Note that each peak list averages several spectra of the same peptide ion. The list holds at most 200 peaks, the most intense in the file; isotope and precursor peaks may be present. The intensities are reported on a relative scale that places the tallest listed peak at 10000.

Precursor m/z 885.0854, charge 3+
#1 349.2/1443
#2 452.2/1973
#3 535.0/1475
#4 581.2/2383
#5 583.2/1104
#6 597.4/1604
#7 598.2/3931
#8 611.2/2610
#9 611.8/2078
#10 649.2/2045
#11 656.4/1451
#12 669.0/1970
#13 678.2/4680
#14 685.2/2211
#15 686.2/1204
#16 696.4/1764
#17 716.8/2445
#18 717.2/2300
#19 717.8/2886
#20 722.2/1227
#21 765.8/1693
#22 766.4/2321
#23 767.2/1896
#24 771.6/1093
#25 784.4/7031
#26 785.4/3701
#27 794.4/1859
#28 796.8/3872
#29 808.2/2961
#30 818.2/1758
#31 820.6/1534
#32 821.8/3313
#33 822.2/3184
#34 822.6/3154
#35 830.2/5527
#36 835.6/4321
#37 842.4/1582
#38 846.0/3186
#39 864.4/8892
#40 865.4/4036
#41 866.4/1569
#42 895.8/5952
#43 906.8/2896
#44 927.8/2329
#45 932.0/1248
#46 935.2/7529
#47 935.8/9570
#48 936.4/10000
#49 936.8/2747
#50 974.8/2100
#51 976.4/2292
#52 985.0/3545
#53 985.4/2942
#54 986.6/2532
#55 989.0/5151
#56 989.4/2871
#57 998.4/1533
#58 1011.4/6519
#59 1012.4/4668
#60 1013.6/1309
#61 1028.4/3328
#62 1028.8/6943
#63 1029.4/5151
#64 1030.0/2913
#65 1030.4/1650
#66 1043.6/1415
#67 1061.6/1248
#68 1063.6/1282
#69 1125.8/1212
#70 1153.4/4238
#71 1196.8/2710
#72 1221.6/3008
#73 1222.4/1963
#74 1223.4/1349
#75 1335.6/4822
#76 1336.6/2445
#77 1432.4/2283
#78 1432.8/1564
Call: LQGDALSVGGYEQNPIFWDDVSDK
Confidence: probable
Other possibilities: n/a
Elemental formula: C118H173N29O41
Calculated monoisotopic mass: 2652.2344 Da
Bond coverage: 13 of 23
Residues whose order the peaks leave open: L1-L6, G10-Y11, E12-Q13, D19-V21, D23-K24
Peaks accounted for:
| m/z | ion |
|---|---|
| 349.2 | y3 |
| 678.2 | y6 |
| 864.4 | y7 |
| 1011.4 | y8 |
| 1221.6 | y10 |
| 1335.6 | y11 |
| 796.8 | y13(2+) |
| 906.8 | y15(2+) |
| 935.8 | y16(2+) |
| 985.0 | y17(2+) |
| 1028.8 | y18(2+) |
| 598.2 | b6 |
| 685.2 | b7 |
| 784.4 | b8 |
| 1061.6 | b11 |
| 716.8 | b14(2+) |
| 765.8 | b15(2+) |
| 821.8 | b16(2+) |
| 895.8 | b17(2+) |
| 1153.4 | b21(2+) |
| 1196.8 | b22(2+) |
| 766.4 | b8-18 |
| 686.2 | b7+i |
| 785.4 | b8+i |
| 865.4 | y7+i |
| 1012.4 | y8+i |
| 1222.4 | y10+i |
| 1336.6 | y11+i |

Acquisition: Sampled organism(s): Danio rerio. Fragmentation was carried out by CID. Fragment m/z values are accurate only to about 0.5.